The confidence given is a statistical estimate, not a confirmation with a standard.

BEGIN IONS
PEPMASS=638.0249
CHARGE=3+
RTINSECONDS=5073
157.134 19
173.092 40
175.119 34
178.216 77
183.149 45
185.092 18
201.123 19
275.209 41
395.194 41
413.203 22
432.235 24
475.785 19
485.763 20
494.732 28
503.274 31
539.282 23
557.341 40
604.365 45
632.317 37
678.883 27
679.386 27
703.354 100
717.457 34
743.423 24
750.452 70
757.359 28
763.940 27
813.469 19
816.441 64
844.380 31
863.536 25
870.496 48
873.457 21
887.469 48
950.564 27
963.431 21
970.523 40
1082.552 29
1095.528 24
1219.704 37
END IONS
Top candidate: TANVVAHGFANLLTLDKK
Confidence in the match: 99%
PTMs: none; Matched intensity: 29%; Cleavages seen: 9 of 17; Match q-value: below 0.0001; Protein match: Cyclic nucleotide-gated channel beta-3 (CNGB3, Q9NQW8); Organism: Homo sapiens; Stretches of unproven order: T1-A2, V5-A6, G8-N11, T14-D16
Peak annotations: 870.496 -> y16^2 | 604.365 -> y5 | 275.209 -> y2 | 173.092 -> b2 | 1219.704 -> y11 | 717.457 -> y6 | 1082.552 -> b11 | 679.386 -> y12^2 13C | 678.883 -> y12^2 | 763.940 -> y14^2 | 539.282 -> b6-NH3 | 813.469 -> y15^2

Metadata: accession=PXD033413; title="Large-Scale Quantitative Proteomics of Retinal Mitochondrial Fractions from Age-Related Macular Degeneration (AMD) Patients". Taxonomy: Homo sapiens. The sample: material: retinal pigment epithelium, organelle-enriched fraction; clinical group: early AMD (Minnesota Grading System stage 2). Cleaved with trypsin. The instrument in this experiment was Orbitrap Fusion Lumos.